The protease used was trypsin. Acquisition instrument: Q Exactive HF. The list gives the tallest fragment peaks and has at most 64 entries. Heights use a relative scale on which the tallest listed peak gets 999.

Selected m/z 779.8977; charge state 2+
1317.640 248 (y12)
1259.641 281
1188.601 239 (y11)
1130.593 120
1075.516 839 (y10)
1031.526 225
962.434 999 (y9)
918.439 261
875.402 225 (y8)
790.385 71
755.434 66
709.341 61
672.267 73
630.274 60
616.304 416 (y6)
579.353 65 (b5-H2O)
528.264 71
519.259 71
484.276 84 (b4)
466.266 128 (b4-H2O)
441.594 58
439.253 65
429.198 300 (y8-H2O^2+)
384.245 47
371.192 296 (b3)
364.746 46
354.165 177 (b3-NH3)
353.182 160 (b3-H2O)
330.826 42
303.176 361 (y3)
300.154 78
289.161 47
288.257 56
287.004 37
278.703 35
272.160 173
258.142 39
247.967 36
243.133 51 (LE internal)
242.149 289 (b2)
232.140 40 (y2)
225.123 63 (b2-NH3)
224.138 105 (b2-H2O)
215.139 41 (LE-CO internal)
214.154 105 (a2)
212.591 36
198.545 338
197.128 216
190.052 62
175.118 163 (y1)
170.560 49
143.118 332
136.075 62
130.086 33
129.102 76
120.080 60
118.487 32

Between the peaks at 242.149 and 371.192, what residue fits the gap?
The residue mass of glutamate (E) is 129.043, which matches the gap of 129.043.

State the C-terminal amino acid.
Arginine [R].

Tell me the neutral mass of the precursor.
That works out to 1557.781 Da: (m/z − 1.00728) × 2.

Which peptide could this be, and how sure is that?
#1 QLEIISMQPTDAGR, 99%

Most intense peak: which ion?
Ion: y9. m/z: 962.434. Corresponds to the last 9 residues (SMQPTDAGR), charge 1+.

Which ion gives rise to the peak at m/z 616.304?
Ion y6 is the peak at m/z 616.304: the last 6 residues (PTDAGR), charge 1+.